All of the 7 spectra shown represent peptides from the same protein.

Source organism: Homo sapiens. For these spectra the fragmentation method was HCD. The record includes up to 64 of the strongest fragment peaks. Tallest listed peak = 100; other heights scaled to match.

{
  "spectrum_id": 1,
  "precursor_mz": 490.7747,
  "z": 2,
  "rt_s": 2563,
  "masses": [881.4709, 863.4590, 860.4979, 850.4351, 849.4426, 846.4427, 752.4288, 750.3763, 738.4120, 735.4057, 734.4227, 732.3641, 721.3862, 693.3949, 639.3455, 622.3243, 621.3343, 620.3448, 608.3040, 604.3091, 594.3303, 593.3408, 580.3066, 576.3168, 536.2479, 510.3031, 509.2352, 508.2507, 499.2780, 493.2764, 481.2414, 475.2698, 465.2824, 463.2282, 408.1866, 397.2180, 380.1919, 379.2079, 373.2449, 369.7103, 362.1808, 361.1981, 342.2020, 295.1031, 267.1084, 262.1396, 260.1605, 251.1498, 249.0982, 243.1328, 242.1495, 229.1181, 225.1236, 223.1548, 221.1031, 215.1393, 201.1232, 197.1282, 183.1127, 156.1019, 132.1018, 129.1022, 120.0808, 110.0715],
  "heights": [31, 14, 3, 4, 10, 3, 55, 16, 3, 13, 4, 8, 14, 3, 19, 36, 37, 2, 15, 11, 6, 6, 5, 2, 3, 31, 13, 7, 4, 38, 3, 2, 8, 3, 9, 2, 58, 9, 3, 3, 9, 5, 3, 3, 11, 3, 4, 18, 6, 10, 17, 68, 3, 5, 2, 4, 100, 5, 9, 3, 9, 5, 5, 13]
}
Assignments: 132.1018 y1 +L; 260.1605 y2 +Q; 373.2449 y3 +L; 510.3031 y4 +H; 639.3455 y5 +E; 752.4288 y6 +I; 881.4709 y7 +E; 229.1181 b2 +VE; 342.2020 b3 +I; 608.3040 b5 +EH; 721.3862 b6 +L; 361.1981 b6++; 849.4426 b7 +Q; 242.1495 y2-H2O; 243.1328 y2-NH3; 493.2764 y4-NH3; 621.3343 y5-H2O; 622.3243 y5-NH3; 734.4227 y6-H2O; 735.4057 y6-NH3; 863.4590 y7-H2O; 201.1232 a2; 580.3066 a5; 693.3949 a6; 223.1548 int(HL-CO); 249.0982 int(EH-H2O); 251.1498 int(HL); 267.1084 int(EH); 362.1808 int(IEH-H2O); 379.2079 int(HLQ); 380.1919 int(IEH); 508.2507 int(EHLQ); 509.2352 int(EIEH); 110.0715 imm(H)
Call: VEIEHLQL
Confidence: 0.99
Close rivals: none found

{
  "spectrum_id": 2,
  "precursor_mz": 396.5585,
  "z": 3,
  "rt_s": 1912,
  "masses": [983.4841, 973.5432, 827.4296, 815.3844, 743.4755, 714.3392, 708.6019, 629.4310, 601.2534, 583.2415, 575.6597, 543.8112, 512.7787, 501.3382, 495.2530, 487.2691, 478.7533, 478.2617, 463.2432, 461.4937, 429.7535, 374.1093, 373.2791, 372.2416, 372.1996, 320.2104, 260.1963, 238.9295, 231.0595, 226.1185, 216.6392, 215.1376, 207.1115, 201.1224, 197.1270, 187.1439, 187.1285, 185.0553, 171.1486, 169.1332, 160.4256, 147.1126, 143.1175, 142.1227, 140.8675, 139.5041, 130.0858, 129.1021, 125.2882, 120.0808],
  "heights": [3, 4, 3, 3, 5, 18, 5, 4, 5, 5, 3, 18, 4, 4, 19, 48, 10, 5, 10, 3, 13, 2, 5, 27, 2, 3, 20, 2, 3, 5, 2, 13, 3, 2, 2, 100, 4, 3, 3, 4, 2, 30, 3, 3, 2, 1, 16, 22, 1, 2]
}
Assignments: 147.1126 y1 +K; 260.1963 y2 +L; 373.2791 y3 +I; 187.1439 y3++; 501.3382 y4 +Q; 629.4310 y5 +K; 743.4755 y6 +N; 372.2416 y6++; 429.7535 y7++ +D; 487.2691 y8++ +D; 543.8112 y9++ +I; 215.1376 b2 +TI; 815.3844 b7; 129.1021 y1-H2O; 130.0858 y1-NH3; 478.2617 y8-H2O++; 478.7533 y8-NH3++; 197.1270 b2-H2O; 231.0595 int(DD)
Call: TIDDNKQILK
Confidence: 0.99
Close rivals: none found

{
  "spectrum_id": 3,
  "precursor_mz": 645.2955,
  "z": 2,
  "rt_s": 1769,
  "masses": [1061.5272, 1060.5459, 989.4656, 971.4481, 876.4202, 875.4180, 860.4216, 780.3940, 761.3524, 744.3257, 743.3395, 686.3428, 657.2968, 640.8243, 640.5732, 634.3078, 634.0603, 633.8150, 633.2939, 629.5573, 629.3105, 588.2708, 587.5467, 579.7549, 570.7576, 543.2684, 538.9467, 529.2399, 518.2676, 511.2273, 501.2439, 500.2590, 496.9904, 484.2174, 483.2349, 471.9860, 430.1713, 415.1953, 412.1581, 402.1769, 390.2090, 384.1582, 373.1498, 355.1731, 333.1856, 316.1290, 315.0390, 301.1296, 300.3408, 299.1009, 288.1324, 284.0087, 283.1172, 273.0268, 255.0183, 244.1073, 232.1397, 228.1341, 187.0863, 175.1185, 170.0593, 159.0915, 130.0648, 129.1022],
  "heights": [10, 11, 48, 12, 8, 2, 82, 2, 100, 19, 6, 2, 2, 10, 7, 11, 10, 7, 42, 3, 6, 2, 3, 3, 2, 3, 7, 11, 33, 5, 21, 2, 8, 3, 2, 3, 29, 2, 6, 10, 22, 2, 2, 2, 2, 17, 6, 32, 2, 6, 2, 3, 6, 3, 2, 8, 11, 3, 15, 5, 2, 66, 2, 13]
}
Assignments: 175.1185 y1 +R; 232.1397 y2 +G; 333.1856 y3 +T; 390.2090 y4 +G; 518.2676 y5 +Q; 633.2939 y6 +D; 761.3524 y7 +Q; 860.4216 y8 +V; 989.4656 y9 +E; 588.2708 y10++ +W; 301.1296 b3 +GGW; 430.1713 b4 +E; 529.2399 b5 +V; 657.2968 b6 +Q; 500.2590 y5-H2O; 501.2439 y5-NH3; 743.3395 y7-H2O; 744.3257 y7-NH3; 971.4481 y9-H2O; 283.1172 b3-H2O; 412.1581 b4-H2O; 511.2273 b5-H2O; 402.1769 a4; 228.1341 int(VQ); 244.1073 int(GW); 288.1324 int(WE-CO); 316.1290 int(WE); 373.1498 int(GWE); 415.1953 int(WEV); 159.0915 imm(W)
Call: GGWEVQDQGTGR
Confidence: 0.99
Close rivals: none found

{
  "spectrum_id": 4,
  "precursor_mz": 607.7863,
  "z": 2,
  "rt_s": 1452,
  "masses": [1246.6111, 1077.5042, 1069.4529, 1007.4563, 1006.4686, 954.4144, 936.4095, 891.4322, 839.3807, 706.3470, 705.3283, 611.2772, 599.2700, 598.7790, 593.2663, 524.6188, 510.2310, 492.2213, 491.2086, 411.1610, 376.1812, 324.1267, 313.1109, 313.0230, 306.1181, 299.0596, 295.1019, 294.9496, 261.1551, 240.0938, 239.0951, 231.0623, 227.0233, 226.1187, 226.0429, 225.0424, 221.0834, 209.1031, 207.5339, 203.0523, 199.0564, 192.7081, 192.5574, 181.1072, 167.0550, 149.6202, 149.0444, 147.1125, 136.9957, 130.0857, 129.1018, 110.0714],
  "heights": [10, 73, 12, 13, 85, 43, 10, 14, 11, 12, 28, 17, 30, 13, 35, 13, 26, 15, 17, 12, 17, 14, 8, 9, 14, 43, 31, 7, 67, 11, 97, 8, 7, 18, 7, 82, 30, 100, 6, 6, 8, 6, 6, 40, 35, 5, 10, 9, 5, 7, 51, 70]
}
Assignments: 147.1125 y1 +K; 261.1551 y2 +N; 376.1812 y3 +D; 491.2086 y4 +D; 891.4322 y8; 1006.4686 y9 +D; 1077.5042 y10 +A; 209.1031 b2 +HA; 324.1267 b3 +D; 411.1610 b4 +S; 510.2310 b5 +V; 611.2772 b6 +T; 839.3807 b8 +ID; 954.4144 b9 +D; 129.1018 y1-H2O; 130.0857 y1-NH3; 306.1181 b3-H2O; 492.2213 b5-H2O; 593.2663 b6-H2O; 706.3470 b7-H2O; 936.4095 b9-H2O; 181.1072 a2; 598.7790 parent-H2O++; 599.2700 parent-NH3++; 231.0623 int(DD); 110.0714 imm(H)
Call: HADSVTIDDNK
Confidence: 0.99
Close rivals: none found

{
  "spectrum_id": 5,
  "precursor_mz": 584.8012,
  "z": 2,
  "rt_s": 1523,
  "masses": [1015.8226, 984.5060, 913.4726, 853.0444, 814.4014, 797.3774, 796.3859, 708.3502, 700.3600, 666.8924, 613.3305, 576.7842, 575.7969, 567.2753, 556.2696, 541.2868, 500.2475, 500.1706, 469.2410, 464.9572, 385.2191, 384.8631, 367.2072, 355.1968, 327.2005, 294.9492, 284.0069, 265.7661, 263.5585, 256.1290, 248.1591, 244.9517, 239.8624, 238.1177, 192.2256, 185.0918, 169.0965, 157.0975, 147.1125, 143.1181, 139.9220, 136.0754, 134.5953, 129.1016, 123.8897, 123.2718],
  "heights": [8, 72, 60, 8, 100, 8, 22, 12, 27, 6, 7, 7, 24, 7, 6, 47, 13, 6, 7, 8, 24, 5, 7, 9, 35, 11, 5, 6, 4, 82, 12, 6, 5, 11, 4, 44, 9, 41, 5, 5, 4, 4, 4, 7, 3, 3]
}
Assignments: 147.1125 y1 +K; 248.1591 y2 +T; 385.2191 y3 +H; 500.2475 y4 +D; 613.3305 y5 +L; 700.3600 y6 +S; 814.4014 y7 +N; 913.4726 y8 +V; 984.5060 y9 +A; 541.2868 y10++ +P; 185.0918 b2 +SP; 256.1290 b3 +A; 355.1968 b4 +V; 469.2410 b5 +N; 556.2696 b6 +S; 129.1016 y1-H2O; 367.2072 y3-H2O; 796.3859 y7-H2O; 797.3774 y7-NH3; 238.1177 b3-H2O; 157.0975 a2; 327.2005 a4; 575.7969 parent-H2O++; 169.0965 int(PA)
Call: SPAVNSLDHTK
Confidence: 0.99
Close rivals: none found

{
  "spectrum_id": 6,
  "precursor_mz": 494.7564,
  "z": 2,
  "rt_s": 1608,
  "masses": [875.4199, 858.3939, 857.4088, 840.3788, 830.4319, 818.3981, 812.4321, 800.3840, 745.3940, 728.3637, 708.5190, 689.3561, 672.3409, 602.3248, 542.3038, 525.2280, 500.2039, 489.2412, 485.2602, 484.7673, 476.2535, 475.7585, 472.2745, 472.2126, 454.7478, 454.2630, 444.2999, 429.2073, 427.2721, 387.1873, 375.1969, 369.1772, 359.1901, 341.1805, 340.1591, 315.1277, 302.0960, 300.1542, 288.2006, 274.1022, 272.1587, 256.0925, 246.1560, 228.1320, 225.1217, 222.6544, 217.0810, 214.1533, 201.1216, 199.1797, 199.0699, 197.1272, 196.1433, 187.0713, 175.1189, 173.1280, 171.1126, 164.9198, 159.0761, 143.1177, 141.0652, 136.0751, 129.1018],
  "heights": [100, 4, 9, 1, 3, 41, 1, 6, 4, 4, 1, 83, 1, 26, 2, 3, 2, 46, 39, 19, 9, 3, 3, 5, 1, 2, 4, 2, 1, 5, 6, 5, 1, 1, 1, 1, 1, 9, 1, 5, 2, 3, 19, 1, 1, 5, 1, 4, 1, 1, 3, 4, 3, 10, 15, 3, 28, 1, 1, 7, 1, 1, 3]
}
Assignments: 175.1189 y1 +R; 246.1560 y2 +A; 375.1969 y3 +E; 489.2412 y4 +N; 602.3248 y5 +I; 689.3561 y6 +S; 818.3981 y7 +E; 875.4199 y8 +G; 171.1126 b2 +LG; 300.1542 b3 +E; 387.1873 b4 +S; 472.2126 y4-NH3; 800.3840 y7-H2O; 857.4088 y8-H2O; 858.3939 y8-NH3; 429.2073 y8-H2O++; 369.1772 b4-H2O; 143.1177 a2; 272.1587 a3; 359.1901 a4; 159.0761 int(GE-CO); 173.1280 int(SI-CO); 187.0713 int(GE); 199.0699 int(ES-H2O); 201.1216 int(SI); 217.0810 int(ES); 228.1320 int(IN); 256.0925 int(GES-H2O); 274.1022 int(GES); 315.1277 int(NEA)
Call: LGESINEAR
Confidence: 0.99
Close rivals: none found

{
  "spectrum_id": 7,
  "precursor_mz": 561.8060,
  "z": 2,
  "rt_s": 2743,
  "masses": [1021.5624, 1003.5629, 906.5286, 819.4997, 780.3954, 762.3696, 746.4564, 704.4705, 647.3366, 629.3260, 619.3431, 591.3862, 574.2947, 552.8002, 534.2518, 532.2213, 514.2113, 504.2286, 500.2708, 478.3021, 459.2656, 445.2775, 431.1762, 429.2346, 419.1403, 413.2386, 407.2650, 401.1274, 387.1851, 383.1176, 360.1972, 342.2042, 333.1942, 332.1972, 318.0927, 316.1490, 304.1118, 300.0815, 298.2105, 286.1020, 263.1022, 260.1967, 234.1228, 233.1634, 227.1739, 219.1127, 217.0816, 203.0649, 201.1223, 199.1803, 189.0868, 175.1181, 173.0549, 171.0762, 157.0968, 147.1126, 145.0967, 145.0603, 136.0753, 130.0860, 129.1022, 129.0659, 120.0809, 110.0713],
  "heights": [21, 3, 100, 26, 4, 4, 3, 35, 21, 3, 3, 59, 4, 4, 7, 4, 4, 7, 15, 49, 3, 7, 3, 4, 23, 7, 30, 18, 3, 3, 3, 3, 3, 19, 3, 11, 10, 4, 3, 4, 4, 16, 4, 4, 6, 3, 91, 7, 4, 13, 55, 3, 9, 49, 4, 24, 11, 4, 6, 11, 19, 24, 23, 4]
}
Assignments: 147.1126 y1 +K; 260.1967 y2 +I; 407.2650 y3 +F; 478.3021 y4 +A; 591.3862 y5 +I; 704.4705 y6 +I; 819.4997 y7 +D; 906.5286 y8 +S; 1021.5624 y9 +D; 217.0816 b2 +TD; 304.1118 b3 +S; 419.1403 b4 +D; 532.2213 b5 +I; 129.1022 y1-H2O; 130.0860 y1-NH3; 286.1020 b3-H2O; 401.1274 b4-H2O; 514.2113 b5-H2O; 189.0868 a2; 504.2286 a5; 552.8002 parent-H2O++; 199.1803 int(II-CO); 203.0649 int(DS); 219.1127 int(AF); 227.1739 int(II); 298.2105 int(IIA); 300.0815 int(DSD-H2O); 316.1490 int(SDI); 318.0927 int(DSD); 332.1972 int(IAF); 342.2042 int(DII); 413.2386 int(DIIA); 429.2346 int(SDII); 431.1762 int(DSDI); 445.2775 int(IIAF); 120.0809 imm(F)
Call: TDSDIIAFIK
Confidence: 0.99
Close rivals: none found

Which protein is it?
Kinesin-like protein KIF6 (KIF6, Q6ZMV9).

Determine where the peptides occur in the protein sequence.
HADSVTIDDNK (569-579), TIDDNKQILK (574-583), LGESINEAR (592-600), VEIEHLQL (662-669), SPAVNSLDHTK (697-707), GGWEVQDQGTGR (729-740), TDSDIIAFIK (791-800).

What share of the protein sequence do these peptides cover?
8% coverage, from 65 of 814 residues.